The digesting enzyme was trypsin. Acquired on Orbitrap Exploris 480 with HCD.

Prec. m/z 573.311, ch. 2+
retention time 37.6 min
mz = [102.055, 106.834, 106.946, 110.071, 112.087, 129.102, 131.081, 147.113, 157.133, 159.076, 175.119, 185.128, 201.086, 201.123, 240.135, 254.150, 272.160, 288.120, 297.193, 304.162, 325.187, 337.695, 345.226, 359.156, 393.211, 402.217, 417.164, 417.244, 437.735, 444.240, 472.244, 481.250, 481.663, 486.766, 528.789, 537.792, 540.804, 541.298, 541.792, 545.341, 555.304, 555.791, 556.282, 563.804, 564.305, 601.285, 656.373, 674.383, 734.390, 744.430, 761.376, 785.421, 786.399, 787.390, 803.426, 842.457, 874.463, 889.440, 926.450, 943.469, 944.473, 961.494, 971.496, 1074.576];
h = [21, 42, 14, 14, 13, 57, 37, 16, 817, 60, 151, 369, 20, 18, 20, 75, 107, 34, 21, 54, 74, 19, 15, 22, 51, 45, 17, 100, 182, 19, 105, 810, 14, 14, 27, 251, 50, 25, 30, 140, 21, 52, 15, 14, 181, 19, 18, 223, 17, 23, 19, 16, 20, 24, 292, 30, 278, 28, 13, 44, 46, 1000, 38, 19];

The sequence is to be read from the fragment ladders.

Precursor m/z 573.311, charge 2+, neutral mass 1144.607 Da.

We read the y series from the C-terminus, starting from water plus a proton (19.018):
y1 175.119: +156.101 = R
y2 304.162: +129.043 = E
y3 417.244: +113.082 = L/I
y4 545.341: +128.097 = K
y5 674.383: +129.042 = E
y6 803.426: +129.043 = E
y7 874.463: +71.037 = A
y8 961.494: +87.031 = S
y9 1074.576: +113.082 = L/I
Taking the last y ion from MH+ leaves 71.04 = A

b ions in order from the N-terminus, measured from a proton (1.007):
b2 185.128: +184.121 = a gap that could be A + L/I
b3 272.160: +87.032 = S
b5 472.244: +200.084 = a gap that could be A + E
b6 601.285: +129.041 = E
b8 842.457: +241.172 = a gap that could be K + L/I
b9 971.496: +129.039 = E
MH+ - H2O - last b ion: 156.11 = R

Peptide matched to the spectrum: ALSAEEKIER, computed mass 1144.609 Da. Caveat: nothing in these steps tells L from I.

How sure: 99%
Explained peaks: 102.055 = immonium E, 112.087 = immonium R-NH3, 131.081 = int SA-CO, 157.133 = a2+, 159.076 = int SA, 175.119 = y1+, 185.128 = b2+, 201.086 = int AE, 201.123 = int LS, 254.150 = b3-H2O+, 272.160 = b3+, 288.120 = int SAE, 304.162 = y2+, 325.187 = b4-H2O+, 337.695 = y5++, 393.211 = y6-H2O++, 402.217 = y6++, 417.164 = int SAEE, 417.244 = y3+, 437.735 = y7++, 472.244 = b5+, 481.250 = y8++, 528.789 = y9-H2O++, 537.792 = y9++, 545.341 = y4+, 564.305 = precursor-H2O++, 601.285 = b6+, 656.373 = y5-H2O+, 674.383 = y5+, 785.421 = y6-H2O+, 786.399 = y6-NH3+, 803.426 = y6+, 842.457 = b8+, 874.463 = y7+, 944.473 = y8-NH3+, 961.494 = y8+, 971.496 = b9+, 1074.576 = y9+